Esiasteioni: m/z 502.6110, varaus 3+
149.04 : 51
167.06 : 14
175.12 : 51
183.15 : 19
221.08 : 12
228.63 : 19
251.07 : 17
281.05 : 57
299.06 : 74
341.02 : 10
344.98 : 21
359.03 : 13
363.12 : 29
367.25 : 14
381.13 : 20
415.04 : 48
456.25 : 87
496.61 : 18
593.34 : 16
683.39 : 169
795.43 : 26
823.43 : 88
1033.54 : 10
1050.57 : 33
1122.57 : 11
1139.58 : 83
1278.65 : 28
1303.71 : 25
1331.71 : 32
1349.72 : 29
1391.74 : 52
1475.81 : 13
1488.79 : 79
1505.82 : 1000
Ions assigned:
| m/z | ion |
|---|---|
| 175.12 | y1 +R |
| 456.25 | y4 +PPS |
| 228.63 | y4 2+ |
| 683.39 | y6 +AR |
| 1139.58 | y10 |
| 367.25 | b3 +PLR |
| 593.34 | b5 +PE |
| 823.43 | b7 +TE |
| 1050.57 | b9 +AR |
| 1331.71 | b12 +PPS |
| 1278.65 | y11-NH3 |
| 1391.74 | y12-NH3 |
| 1033.54 | b9-NH3 |
| 183.15 | a2 |
| 795.43 | a7 |
| 1303.71 | a12 |
| 496.61 | p-H2O 3+ |
| 1505.82 | p |
Candidate: PLRPETEARPPSR (highly likely)
Mods: none | Precursor error: +0.1 ppm | Cleavages seen: 5 of 12 | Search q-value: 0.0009 | Source protein: Isoform 2 of Synaptopodin (SYNPO, Q8N3V7-2) | Residues the ladder does not order: P1-R3, P4-E5, T6-E7, A8-R9, P10-S12

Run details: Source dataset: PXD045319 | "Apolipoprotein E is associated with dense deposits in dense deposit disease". Sample origin: Homo sapiens. FFPE kidney sections; glomeruli laser-microdissected, heat-extracted in Tris/zwittergent, reduced (TCEP), alkylated, trypsin/LysC digested; nanoLC C18 80-min gradient, DDA on Orbitrap Exploris 480 or Q Exactive HF. Recorded for this sample: material: laser-microdissected glomeruli (FFPE kidney biopsy); clinical group: C3 glomerulonephritis. Digestion of the proteins employed trypsin.